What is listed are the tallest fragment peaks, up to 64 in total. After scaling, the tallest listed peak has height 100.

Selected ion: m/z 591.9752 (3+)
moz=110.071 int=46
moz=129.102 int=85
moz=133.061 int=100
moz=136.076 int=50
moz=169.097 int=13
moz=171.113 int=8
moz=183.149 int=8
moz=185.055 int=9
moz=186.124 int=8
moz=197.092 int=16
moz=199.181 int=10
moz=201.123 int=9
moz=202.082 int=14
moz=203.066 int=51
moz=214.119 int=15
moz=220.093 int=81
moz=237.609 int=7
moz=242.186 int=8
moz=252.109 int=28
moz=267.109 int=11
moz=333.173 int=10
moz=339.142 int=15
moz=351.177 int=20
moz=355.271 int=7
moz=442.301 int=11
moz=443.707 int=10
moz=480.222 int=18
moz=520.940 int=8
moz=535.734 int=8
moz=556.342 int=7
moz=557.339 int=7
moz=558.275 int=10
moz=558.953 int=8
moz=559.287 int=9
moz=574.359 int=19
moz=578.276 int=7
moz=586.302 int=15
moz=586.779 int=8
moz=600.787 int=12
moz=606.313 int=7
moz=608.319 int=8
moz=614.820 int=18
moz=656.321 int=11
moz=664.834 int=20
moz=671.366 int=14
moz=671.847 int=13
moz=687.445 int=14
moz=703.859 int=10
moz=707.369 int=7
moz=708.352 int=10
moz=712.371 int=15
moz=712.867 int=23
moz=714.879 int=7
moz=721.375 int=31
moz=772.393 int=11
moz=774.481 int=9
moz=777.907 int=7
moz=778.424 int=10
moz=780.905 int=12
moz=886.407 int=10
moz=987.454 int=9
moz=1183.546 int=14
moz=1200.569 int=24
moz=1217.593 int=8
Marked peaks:
133.06: y1 +N
220.09: y2 +S
333.17: y3 +I
574.36: y5 +KI
687.45: y6 +L
774.48: y7 +S
712.37: y12^2+
780.91: y13^2+ +H
520.94: y13^3+
558.95: y14^3+ +N
214.12: b2 +VN
351.18: b3 +H
480.22: b4 +E
608.32: b5 +K
886.41: b7 +YD
443.71: b7^2+
1200.57: b10 +NSL
600.79: b10^2+
664.83: b11^2+ +K
721.38: b12^2+ +I
777.91: b13^2+ +I
202.08: y2-18
203.07: y2-17
556.34: y5-18
703.86: y12-17^2+
772.39: y13-17^2+
197.09: b2-17
535.73: b9-17^2+
1183.55: b10-17
656.32: b11-17^2+
712.87: b12-17^2+
186.12: a2
586.30: precursor-17^3+
201.12: int. SL
242.19: int. LK
252.11: int. NH
267.11: int. HE
355.27: int. LKI
442.30: int. SLKI
110.07: immonium H
136.08: immonium Y
559.29: y14^3+ M+1
Sequence: VNHEKYDNSLKIISN
Confidence in the match: 99%
Precursor mass error: -1.1 ppm; Share of listed intensity explained: 74%; Cleavages seen: 13 of 14; Protein match: Glyceraldehyde-3-phosphate dehydrogenase (GAPDH, P04406); Residues: 135-149; Organism: Homo sapiens; Measured neutral mass: 1772.904 Da

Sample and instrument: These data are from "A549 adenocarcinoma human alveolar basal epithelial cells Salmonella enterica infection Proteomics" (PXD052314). The study covers Escherichia coli and Homo sapiens. The study asks whether proteasome-derived peptides act as antimicrobial defense peptides and how proteasome composition changes during bacterial infection. A549 lung epithelial cells were infected with Salmonella enterica for 1 or 4 hours in triplicate and analysed by whole-cell shotgun proteomics, peptidomics of proteasome-derived peptides (MAPP) and proteasome pull-down proteomics. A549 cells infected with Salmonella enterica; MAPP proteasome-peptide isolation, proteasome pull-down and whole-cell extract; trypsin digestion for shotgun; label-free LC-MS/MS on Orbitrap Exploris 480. The sample: strain: A549; material: cells. Digestion enzyme: none used. Instrument used: Orbitrap Exploris 480. Fragmentation used: HCD.